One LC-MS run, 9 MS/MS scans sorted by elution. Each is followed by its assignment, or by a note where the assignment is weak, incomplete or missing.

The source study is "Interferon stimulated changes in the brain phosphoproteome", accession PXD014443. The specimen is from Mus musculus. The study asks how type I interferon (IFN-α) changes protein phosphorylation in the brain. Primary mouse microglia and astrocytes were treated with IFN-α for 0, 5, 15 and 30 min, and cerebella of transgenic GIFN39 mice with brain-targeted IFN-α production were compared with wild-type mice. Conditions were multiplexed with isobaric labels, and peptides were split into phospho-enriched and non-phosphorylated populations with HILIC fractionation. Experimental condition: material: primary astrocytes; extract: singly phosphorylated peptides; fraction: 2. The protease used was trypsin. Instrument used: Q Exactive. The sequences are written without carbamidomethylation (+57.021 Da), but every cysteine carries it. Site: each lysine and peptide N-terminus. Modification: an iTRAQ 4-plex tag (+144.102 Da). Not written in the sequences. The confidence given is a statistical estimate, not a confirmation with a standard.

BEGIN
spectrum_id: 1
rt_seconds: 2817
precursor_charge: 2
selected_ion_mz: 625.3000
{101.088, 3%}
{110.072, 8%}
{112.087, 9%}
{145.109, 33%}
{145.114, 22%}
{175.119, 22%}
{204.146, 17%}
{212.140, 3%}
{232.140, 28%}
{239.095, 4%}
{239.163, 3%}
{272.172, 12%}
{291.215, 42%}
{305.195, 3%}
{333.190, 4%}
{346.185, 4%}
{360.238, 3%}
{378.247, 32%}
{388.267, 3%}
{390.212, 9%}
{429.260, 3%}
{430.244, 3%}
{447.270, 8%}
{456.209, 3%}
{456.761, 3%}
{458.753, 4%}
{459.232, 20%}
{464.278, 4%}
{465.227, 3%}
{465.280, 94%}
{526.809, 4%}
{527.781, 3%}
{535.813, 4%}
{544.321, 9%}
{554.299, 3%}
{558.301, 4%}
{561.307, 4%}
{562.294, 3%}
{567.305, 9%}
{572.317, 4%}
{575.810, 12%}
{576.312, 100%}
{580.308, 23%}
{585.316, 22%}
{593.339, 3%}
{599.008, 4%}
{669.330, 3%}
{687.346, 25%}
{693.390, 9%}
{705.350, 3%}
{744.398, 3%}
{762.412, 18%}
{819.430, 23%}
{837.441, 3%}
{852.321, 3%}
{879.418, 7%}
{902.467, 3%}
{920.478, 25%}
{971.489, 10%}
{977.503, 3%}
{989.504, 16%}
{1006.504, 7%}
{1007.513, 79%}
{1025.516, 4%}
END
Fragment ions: 291.215 -> y1, 378.247 -> y2, 465.280 -> y3, 580.308 -> y4, 693.390 -> y5, 232.140 -> b1, 333.190 -> b2, 390.212 -> b3, 360.238 -> y2-H2O, 447.270 -> y3-H2O, 562.294 -> y4-H2O, 762.412 -> y6-H3PO4, 819.430 -> y7-H3PO4, 920.478 -> y8-H3PO4, 459.232 -> b4-H3PO4, 572.317 -> b5-H3PO4, 687.346 -> b6-H3PO4, 204.146 -> a1, 305.195 -> a2, 576.312 -> prec-H3PO4²⁺, 145.109 -> whole tag
Hits:
#1 STGS[+79.9663]LDSSK: 99%
Modified residues: phosphorylation on S4
Precursor mass error: +1.0 ppm
Bond coverage: 8 of 8
Protein: Signal-induced proliferation-associated 1-like protein 2 (Sipa1l2, Q80TE4)
Location: 1359-1367
Taxon: Mus musculus
Order not shown by the fragments: none

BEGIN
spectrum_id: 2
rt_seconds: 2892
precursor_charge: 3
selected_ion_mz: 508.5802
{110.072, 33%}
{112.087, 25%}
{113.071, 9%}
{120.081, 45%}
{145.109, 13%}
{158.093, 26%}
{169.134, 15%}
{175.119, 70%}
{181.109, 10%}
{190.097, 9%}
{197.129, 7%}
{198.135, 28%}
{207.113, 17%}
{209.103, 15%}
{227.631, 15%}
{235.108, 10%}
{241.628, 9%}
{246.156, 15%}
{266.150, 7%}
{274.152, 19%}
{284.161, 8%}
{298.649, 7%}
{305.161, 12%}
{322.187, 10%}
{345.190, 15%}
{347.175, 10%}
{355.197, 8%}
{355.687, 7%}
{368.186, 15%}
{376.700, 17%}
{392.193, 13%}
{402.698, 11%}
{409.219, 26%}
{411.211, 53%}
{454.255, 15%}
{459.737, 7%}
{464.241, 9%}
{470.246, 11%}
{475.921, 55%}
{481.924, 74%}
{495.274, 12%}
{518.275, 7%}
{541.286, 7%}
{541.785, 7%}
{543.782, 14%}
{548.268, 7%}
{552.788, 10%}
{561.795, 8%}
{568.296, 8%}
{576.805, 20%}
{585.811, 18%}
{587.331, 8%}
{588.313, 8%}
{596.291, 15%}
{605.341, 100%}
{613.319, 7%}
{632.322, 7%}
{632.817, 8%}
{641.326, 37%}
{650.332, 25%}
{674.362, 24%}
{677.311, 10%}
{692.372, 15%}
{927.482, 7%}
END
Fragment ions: 175.119 -> y1, 322.187 -> y2, 409.219 -> y3, 605.341 -> y5, 274.152 -> b1, 345.190 -> b2, 241.628 -> b3²⁺, 596.291 -> b4, 298.649 -> b4²⁺, 376.700 -> b5²⁺, 158.093 -> y1-NH3, 305.161 -> y2-NH3, 392.193 -> y3-NH3, 587.331 -> y5-H2O, 588.313 -> y5-NH3, 674.362 -> y6-H3PO4, 541.286 -> y9-H3PO4²⁺, 576.805 -> y10-H3PO4²⁺, 464.241 -> b3-H2O, 368.186 -> b5-NH3²⁺, 411.211 -> b6-H3PO4²⁺, 459.737 -> b7-H3PO4²⁺, 552.788 -> b9-H3PO4²⁺, 246.156 -> a1, 454.255 -> a3, 568.296 -> a4, 475.921 -> prec-H3PO4³⁺, 169.134 -> int. PV-CO, 181.109 -> int. AH-CO, 197.129 -> int. PV, 207.113 -> int. SF-CO, 209.103 -> int. AH, 235.108 -> int. SF, 266.150 -> int. PVS-H2O, 284.161 -> int. PVS, 110.072 -> immonium H, 112.087 -> immonium R-NH3, 120.081 -> immonium F, 145.109 -> whole tag, 541.785 -> y9-H3PO4²⁺ iso1
Hits:
#1 EAHNRS[+79.9663]PVSFR: 99%
Modified residues: phosphorylation on S6
Precursor mass error: +1.6 ppm
Bond coverage: 9 of 10
Protein: Serine/threonine-protein kinase SIK2 (Sik2, Q8CFH6)
Location: 571-581
Taxon: Mus musculus
Order not shown by the fragments: P7-V8

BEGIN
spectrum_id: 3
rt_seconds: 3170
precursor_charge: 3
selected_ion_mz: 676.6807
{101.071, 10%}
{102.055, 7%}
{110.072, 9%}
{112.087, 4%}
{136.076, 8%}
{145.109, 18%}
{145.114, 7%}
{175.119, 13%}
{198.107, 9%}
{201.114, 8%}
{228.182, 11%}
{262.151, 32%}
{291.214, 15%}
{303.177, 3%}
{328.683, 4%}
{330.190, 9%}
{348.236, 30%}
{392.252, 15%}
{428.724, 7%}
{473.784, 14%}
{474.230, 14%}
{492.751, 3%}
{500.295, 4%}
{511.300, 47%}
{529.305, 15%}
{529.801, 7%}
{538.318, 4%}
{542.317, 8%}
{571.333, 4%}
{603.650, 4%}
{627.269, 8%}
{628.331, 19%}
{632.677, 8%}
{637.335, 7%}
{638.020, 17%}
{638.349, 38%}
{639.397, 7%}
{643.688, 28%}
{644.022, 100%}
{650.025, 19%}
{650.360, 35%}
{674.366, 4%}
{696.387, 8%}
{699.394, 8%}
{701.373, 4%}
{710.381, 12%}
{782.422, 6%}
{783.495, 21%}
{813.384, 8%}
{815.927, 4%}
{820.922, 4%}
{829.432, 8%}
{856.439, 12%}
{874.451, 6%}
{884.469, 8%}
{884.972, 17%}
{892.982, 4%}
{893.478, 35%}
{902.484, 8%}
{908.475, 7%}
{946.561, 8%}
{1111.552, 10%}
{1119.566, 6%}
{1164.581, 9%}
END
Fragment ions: 291.214 -> y1, 348.236 -> y2, 511.300 -> y3, 783.495 -> y4, 392.252 -> y4²⁺, 946.561 -> y5, 473.784 -> y5²⁺, 529.305 -> y6-NH3²⁺, 542.317 -> b4-H3PO4, 328.683 -> b5-H3PO4²⁺, 856.439 -> b7-H3PO4, 428.724 -> b7-H3PO4²⁺, 492.751 -> b8-H3PO4²⁺, 710.381 -> b10-H3PO4²⁺, 644.022 -> prec-H3PO4³⁺, 101.071 -> immonium Q, 102.055 -> immonium E, 112.087 -> immonium R-NH3, 136.076 -> immonium Y, 145.109 -> whole tag
Hits:
#1 RTAS[+79.9663]NAEQYKYGK: 60%
#2 RT[+79.9663]ASNAEQYKYGK: 40%
The doubt is over which residue is modified.
Protein: Actin filament-associated protein 1 (Afap1, Q80YS6)
Location: 546-558
Taxon: Mus musculus

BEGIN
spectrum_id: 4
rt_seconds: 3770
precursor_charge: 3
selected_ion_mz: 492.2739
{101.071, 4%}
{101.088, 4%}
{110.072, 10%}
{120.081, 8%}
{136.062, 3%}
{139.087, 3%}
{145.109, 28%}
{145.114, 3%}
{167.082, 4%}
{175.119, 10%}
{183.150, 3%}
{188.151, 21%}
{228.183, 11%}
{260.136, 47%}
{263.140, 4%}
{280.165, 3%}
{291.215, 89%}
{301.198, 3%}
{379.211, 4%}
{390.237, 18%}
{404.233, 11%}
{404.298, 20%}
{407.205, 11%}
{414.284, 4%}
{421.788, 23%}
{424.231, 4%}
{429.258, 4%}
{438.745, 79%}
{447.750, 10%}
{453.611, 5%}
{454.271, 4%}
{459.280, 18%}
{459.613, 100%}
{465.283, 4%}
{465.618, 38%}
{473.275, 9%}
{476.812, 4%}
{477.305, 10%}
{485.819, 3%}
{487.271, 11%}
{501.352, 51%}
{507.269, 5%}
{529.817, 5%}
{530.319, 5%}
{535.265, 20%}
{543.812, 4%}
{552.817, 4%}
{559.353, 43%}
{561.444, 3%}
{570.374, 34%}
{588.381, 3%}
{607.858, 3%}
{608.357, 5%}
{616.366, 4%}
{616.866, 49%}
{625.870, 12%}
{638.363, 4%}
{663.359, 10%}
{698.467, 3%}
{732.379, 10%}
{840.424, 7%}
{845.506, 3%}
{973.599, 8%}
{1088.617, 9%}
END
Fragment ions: 291.215 -> y1, 404.298 -> y2, 501.352 -> y3, 260.136 -> b1, 407.205 -> b2, 535.265 -> b3, 404.233 -> b4²⁺, 570.374 -> y4-H3PO4, 421.788 -> y5-H3PO4²⁺, 485.819 -> y6-H3PO4²⁺, 559.353 -> y7-H3PO4²⁺, 438.745 -> b5-H3PO4²⁺, 487.271 -> b6-H3PO4²⁺, 543.812 -> b7-H3PO4²⁺, 379.211 -> a2, 507.269 -> a3, 459.613 -> prec-H3PO4³⁺, 101.071 -> immonium Q, 120.081 -> immonium F, 145.109 -> whole tag
Hits:
#1 DFQKS[+79.9663]PIK: 99%
Modified residues: phosphorylation on S5
Precursor mass error: +2.8 ppm
Bond coverage: 7 of 7
Protein: BRCA1-A complex subunit RAP80 (Uimc1, Q5U5Q9)
Location: 375-382
Taxon: Mus musculus
Order not shown by the fragments: none

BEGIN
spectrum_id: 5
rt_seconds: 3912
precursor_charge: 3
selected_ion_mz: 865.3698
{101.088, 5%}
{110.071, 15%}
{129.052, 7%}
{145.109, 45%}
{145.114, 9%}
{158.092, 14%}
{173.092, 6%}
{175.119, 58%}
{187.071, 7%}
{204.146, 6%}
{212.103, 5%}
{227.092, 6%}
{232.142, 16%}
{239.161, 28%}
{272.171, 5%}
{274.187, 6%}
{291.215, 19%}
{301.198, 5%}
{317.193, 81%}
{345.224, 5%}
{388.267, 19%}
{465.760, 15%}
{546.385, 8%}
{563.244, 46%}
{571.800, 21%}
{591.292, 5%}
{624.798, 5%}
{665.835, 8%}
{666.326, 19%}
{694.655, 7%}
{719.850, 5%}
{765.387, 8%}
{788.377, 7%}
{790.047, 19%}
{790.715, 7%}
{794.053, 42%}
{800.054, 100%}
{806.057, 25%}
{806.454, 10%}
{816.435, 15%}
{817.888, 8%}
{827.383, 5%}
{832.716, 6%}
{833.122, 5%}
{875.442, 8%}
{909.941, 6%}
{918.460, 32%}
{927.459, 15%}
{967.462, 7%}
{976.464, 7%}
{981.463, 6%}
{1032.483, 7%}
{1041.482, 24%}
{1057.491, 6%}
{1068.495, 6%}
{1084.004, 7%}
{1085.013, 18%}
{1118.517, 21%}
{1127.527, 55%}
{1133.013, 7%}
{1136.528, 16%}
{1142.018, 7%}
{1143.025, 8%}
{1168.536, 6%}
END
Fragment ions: 175.119 -> y1, 317.193 -> y3, 666.326 -> y6, 765.387 -> y7, 981.463 -> y9, 1068.495 -> y10, 232.142 -> b1, 563.244 -> b4, 158.092 -> y1-NH3, 1133.013 -> y20-H3PO4²⁺, 204.146 -> a1, 832.716 -> prec-H3PO4³⁺, 145.109 -> whole tag
Hits:
#1 SSEDS[+79.9663]GSRKGS[+79.9663]SSEVFSDAAR: 30%
#2 SSEDS[+79.9663]GS[+79.9663]RKGSSSEVFSDAAR: 30%
#3 SSEDSGS[+79.9663]RKGS[+79.9663]SSEVFSDAAR: 20%
#4 anything else: 20%
The doubt is over which residue is modified.

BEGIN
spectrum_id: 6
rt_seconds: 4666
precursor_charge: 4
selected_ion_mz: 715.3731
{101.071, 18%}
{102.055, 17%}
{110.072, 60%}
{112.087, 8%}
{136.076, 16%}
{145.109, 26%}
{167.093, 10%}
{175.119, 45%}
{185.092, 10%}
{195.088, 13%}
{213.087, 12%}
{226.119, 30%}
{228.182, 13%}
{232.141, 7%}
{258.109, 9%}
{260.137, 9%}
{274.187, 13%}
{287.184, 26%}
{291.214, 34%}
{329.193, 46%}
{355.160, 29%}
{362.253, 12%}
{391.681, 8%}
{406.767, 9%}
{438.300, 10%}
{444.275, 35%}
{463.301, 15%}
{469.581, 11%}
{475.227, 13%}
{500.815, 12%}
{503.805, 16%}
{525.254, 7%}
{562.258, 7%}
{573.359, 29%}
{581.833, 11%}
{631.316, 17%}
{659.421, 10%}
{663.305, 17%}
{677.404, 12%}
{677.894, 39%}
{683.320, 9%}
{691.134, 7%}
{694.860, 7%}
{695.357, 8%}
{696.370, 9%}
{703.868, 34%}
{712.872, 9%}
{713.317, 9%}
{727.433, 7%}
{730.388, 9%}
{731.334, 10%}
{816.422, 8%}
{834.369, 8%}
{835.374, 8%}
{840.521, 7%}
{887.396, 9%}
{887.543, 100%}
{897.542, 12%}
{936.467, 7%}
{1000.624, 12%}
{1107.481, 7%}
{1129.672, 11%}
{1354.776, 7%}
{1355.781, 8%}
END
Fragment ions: 175.119 -> y1, 677.404 -> y4, 887.543 -> y6, 444.275 -> y6²⁺, 1000.624 -> y7, 500.815 -> y7²⁺, 1129.672 -> y8, 1354.776 -> y10, 677.894 -> y10²⁺, 232.141 -> b1, 573.359 -> b3-H3PO4, 287.184 -> b3-H3PO4²⁺, 727.433 -> b5-H3PO4, 840.521 -> b6-H3PO4, 897.542 -> b7-H3PO4, 581.833 -> b9-H3PO4²⁺, 703.868 -> b11-H3PO4²⁺, 816.422 -> b13-H3PO4²⁺, 167.093 -> int. GH-CO, 185.092 -> int. DP-CO, 195.088 -> int. GH, 213.087 -> int. DP, 226.119 -> int. PQ, 258.109 -> int. QE, 355.160 -> int. PQE, 101.071 -> immonium Q, 102.055 -> immonium E, 110.072 -> immonium H, 112.087 -> immonium R-NH3, 145.109 -> whole tag, 1355.781 -> y10 iso1
Hits:
#1 SKS[+79.9663]PGLGHQEDPQEIPLKTER: 95%
Modified residues: phosphorylation on S3
Precursor mass error: -2.4 ppm
Bond coverage: 7 of 20
Protein: Sal-like protein 3 (Sall3, Q62255)
Location: 930-950
Taxon: Mus musculus
Order not shown by the fragments: K2-D11, P12-Q13, P16-L17, K18-E20

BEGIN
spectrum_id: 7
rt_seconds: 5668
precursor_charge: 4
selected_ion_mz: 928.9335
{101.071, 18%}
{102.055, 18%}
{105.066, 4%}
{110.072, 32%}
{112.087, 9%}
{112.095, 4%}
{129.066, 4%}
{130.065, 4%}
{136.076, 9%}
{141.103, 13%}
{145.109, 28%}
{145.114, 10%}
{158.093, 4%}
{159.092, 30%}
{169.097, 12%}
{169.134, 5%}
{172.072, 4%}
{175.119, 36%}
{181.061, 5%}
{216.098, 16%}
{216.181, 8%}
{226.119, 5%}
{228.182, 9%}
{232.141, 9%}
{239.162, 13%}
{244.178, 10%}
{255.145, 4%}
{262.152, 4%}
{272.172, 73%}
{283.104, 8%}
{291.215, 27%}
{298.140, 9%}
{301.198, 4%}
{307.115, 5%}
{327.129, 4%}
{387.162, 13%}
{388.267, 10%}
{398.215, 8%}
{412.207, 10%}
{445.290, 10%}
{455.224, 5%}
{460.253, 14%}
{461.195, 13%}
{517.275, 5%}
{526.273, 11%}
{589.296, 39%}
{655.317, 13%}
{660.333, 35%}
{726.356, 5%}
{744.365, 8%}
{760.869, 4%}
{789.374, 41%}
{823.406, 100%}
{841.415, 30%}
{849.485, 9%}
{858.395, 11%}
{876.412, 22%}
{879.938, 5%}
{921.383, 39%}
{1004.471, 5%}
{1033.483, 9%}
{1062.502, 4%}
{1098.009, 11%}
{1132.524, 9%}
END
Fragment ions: 175.119 -> y1, 272.172 -> y2, 921.383 -> y8, 461.195 -> y8²⁺, 244.178 -> b1, 460.253 -> b3, 589.296 -> b4, 660.333 -> b5, 789.374 -> b6, 876.412 -> b7, 1004.471 -> b8, 1132.524 -> b9, 1033.483 -> b16²⁺, 158.093 -> y1-NH3, 255.145 -> y2-NH3, 398.215 -> y4-H3PO4, 526.273 -> y5-H3PO4, 655.317 -> y6-H3PO4, 726.356 -> y7-H3PO4, 823.406 -> y8-H3PO4, 412.207 -> y8-H3PO4²⁺, 858.395 -> b7-H2O, 216.181 -> a1, 141.103 -> int. PA-CO, 169.097 -> int. PA, 172.072 -> int. NG, 216.098 -> int. SQ, 298.140 -> int. PAE, 387.162 -> int. SQNG, 101.071 -> immonium Q, 102.055 -> immonium E, 112.087 -> immonium R-NH3, 159.092 -> immonium W, 145.109 -> whole tag
Hits:
#1 VSEEAESQQWDTSKGDQVSQNGLPAEQGS[+79.9663]PR: 99%
Modified residues: phosphorylation on S29
Precursor mass error: +4.2 ppm
Bond coverage: 12 of 30
Protein: Spectrin beta chain, non-erythrocytic 1 (Sptbn1, Q62261)
Location: 2109-2139
Taxon: Mus musculus
Order not shown by the fragments: S2-E3, W10-D16, Q17-L23, P24-S29

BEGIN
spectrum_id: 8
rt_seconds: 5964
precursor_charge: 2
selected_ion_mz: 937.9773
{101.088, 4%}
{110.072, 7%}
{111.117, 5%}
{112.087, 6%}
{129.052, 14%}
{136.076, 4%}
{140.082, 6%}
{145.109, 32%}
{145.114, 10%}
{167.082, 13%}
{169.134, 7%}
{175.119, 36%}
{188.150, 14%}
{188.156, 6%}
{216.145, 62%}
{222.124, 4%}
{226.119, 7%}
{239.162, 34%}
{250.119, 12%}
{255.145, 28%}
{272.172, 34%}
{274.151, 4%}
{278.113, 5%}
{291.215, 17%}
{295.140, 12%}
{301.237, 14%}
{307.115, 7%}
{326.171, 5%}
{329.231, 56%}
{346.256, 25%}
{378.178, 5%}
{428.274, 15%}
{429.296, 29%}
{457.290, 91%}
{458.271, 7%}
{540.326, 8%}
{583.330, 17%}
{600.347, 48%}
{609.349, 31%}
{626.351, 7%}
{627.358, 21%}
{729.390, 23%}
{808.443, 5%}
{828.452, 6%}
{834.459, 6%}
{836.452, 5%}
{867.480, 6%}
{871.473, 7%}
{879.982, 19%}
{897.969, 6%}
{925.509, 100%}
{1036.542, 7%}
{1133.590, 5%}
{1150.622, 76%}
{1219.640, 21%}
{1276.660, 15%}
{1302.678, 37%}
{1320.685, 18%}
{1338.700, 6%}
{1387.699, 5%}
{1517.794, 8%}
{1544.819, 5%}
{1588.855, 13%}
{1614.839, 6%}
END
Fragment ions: 175.119 -> y1, 272.172 -> y2, 600.347 -> y6, 729.390 -> y7, 828.452 -> y8, 925.509 -> y9, 1150.622 -> y11, 216.145 -> b1, 329.231 -> b2, 457.290 -> b3, 255.145 -> y2-NH3, 1036.542 -> y10-NH3, 1133.590 -> y11-NH3, 1219.640 -> y12-H3PO4, 1320.685 -> y13-H3PO4, 540.326 -> b4-H2O, 627.358 -> b5-H3PO4, 188.150 -> a1, 301.237 -> a2, 429.296 -> a3, 226.119 -> int. PQ, 326.171 -> int. PVE, 112.087 -> immonium R-NH3, 145.109 -> whole tag
Hits:
#1 ALQTS[+79.9663]PQPVEGTGLPR: 95%
Modified residues: phosphorylation on S5
Precursor mass error: -1.1 ppm
Bond coverage: 10 of 15
Protein: Inositol hexakisphosphate and diphosphoinositol-pentakisphosphate kinase 1 (Ppip5k1, A2ARP1)
Location: 955-970
Taxon: Mus musculus
Order not shown by the fragments: T4-S5, P6-Q7, G11-L14

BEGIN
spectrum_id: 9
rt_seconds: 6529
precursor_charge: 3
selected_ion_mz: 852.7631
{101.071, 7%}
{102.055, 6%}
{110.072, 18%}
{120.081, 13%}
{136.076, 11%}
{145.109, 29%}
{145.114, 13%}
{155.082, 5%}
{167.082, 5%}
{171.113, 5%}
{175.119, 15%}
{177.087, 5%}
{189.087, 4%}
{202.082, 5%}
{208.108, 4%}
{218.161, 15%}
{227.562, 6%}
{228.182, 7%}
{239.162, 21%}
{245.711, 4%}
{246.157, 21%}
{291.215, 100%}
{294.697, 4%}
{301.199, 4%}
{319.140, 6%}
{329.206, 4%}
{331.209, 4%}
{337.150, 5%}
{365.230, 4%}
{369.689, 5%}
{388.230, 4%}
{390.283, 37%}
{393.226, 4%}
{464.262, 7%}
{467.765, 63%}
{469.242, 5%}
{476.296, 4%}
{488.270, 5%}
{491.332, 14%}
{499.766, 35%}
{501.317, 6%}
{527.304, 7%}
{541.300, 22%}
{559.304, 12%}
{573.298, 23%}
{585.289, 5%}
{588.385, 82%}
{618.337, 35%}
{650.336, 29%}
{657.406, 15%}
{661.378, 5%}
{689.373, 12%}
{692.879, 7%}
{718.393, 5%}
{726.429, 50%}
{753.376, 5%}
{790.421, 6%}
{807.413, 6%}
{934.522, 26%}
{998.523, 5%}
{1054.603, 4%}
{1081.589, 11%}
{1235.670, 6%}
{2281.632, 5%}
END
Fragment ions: 291.215 -> y1, 390.283 -> y2, 491.332 -> y3, 588.385 -> y4, 294.697 -> y4²⁺, 246.157 -> b1, 393.226 -> b2, 464.262 -> b3, 998.523 -> b6, 499.766 -> b6²⁺, 573.298 -> b7²⁺, 650.336 -> b9²⁺, 807.413 -> b12²⁺, 657.406 -> y5-H3PO4, 329.206 -> y5-H3PO4²⁺, 934.522 -> b6-CH4SO, 1081.589 -> b7-CH4SO, 1235.670 -> b9-CH4SO, 218.161 -> a1, 365.230 -> a2, 155.082 -> int. PG, 171.113 -> int. GI, 189.087 -> int. TS, 202.082 -> int. SN, 388.230 -> int. KD, 469.242 -> int. PGISN, 120.081 -> immonium F, 145.109 -> whole tag
Hits:
#1 TFAM[+15.9949]KDFPGISNTSS[+79.9663]PTVK: 98%
Modified residues: oxidation on M4 and phosphorylation on S15
Precursor mass error: -1.3 ppm
Bond coverage: 11 of 18
Order not shown by the fragments: M4-D6, P8-G9, I10-N12, T13-S15